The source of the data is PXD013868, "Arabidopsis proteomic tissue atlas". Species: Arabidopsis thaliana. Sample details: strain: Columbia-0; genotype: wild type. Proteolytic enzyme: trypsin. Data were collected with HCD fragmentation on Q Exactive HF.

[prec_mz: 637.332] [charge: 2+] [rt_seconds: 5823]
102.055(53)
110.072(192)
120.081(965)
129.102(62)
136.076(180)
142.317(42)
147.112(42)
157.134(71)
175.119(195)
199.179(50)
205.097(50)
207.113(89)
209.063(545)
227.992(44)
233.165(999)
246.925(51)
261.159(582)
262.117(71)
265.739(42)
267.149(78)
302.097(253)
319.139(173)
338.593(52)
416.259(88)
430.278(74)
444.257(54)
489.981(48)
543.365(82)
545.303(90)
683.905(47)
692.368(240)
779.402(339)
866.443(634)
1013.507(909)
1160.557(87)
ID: IFFSSFEGLAR
Confidence: 99%
PTMs: none; Intensity explained: 68%; Bonds covered: 8 of 10; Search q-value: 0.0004; Neutral mass: 1272.649 Da; Stretches of unproven order: G8-A10
Explained peaks: imm. E at 102.06 | imm. F at 120.08 | y1 at 175.12 | a2 at 233.17 | b2 at 261.16 | y4 at 416.26 | y5 at 545.30 | y6 at 692.37 | y7 at 779.40 | y8 at 866.44 | y9 at 1013.51 | y10 at 1160.56